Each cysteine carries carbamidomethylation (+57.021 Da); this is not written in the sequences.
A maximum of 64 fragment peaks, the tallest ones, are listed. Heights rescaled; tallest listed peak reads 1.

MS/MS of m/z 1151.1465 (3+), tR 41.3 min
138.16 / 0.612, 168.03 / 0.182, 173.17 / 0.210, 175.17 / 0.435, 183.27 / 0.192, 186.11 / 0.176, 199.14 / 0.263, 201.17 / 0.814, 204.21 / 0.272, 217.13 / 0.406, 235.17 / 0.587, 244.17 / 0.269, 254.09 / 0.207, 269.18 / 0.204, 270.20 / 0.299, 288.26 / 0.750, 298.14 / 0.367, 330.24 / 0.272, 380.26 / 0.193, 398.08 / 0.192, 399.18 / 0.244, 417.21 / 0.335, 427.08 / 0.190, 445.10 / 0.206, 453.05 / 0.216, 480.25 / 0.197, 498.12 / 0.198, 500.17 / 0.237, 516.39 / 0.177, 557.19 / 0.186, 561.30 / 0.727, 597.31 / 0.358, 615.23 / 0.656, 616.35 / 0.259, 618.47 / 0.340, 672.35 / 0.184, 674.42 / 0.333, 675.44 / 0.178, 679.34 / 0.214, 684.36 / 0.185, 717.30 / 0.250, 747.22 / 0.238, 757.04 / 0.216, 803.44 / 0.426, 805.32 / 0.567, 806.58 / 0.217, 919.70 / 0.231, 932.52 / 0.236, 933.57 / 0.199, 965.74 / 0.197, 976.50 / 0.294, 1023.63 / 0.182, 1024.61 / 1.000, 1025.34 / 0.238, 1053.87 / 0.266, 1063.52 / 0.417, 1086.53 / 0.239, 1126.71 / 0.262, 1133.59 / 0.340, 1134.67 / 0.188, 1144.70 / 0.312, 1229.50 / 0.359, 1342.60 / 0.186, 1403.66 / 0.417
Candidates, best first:
  EVSEAEPGGGSSGDSGPPEESGQ[+0.9840]EMMEEKEEIR | 55%
  EVSEAEPGGGSSGDSGPPEESGQEMMEEKEEIR picked at isotope +1 | 20%
The extra dalton could be deamidation or an isotope peak.
Precursor neutral mass: 3450.418 Da
Peak annotations under the best match: 175.17 [y1], 201.17 [a2], 270.20 [y2-H2O], 288.26 [y2], 298.14 [b3-H2O], 417.21 [y3], 445.10 [b4], 516.39 [b5], 674.42 [y5], 675.44 [y5 iso1], 803.44 [y6], 932.52 [y7], 976.50 [y16^2], 1025.34 [y17^2], 1053.87 [y18^2], 1063.52 [y8], 1403.66 [b16]

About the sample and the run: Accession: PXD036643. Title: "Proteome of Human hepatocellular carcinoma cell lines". Sampled organism(s): Homo sapiens. Cells lysed in T-PER with sonication, FASP trypsin digestion, high-pH reversed-phase tip fractionation into six fractions; nanoLC C18 80-min gradient on Orbitrap Fusion Lumos, DDA with HCD and ion-trap MS2. Conditions of this sample: run type: fraction series; strain: HCCLM3; material: cultured cells; health: hepatocellular carcinoma; medium: DMEM with 10% fetal bovine serum; extract: whole-cell lysate tryptic peptides, high-pH reversed-phase fractionated; fraction: 1. Proteins were subjected to digestion with trypsin. Fragmentation was done with HCD. Fragment tolerance: 0.5 m/z.